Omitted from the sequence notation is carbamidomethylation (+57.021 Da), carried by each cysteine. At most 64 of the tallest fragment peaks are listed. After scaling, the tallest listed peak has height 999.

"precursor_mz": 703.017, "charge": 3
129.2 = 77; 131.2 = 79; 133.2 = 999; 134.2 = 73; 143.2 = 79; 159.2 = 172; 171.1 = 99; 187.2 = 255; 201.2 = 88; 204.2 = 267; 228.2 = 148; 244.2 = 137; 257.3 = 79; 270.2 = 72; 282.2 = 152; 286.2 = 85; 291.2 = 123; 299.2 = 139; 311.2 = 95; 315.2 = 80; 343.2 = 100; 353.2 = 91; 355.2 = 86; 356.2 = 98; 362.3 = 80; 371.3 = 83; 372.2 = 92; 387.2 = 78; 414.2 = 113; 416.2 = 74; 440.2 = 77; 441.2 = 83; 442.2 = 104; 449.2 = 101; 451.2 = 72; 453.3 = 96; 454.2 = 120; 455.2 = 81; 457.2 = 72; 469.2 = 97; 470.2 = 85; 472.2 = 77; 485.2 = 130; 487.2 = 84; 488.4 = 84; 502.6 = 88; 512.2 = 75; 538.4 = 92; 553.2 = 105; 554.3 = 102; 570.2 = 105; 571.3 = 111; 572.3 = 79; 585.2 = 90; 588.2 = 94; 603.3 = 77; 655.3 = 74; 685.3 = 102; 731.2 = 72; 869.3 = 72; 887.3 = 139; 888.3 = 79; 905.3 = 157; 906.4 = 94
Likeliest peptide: VSISTTMGAGVAVDQAGLSASAN
P(correct): 0.90
Elemental formula: C86H147N25O34S; Order not shown by the fragments: V1-S2, I3-S4, T5-A12, D14-L18
Fragment matches: y_1 at 133.2, y_2 at 204.2, y_3 at 291.2, y_4 at 362.3, y_5 at 449.2, b_2 at 187.2, b_4 at 387.2, b_12(2+) at 538.4, b_13(2+) at 588.2, b_3-18 at 282.2, a_2 at 159.2

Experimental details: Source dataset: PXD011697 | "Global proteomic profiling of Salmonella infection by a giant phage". This one is from Salmonella phage SPN3US. Recorded for this sample: material: cells; medium: M9CA medium with glucose. The peptides result from digestion with trypsin. Analysis was carried out on Orbitrap Fusion Lumos. The fragment scans are low resolution (about ±0.5 m/z).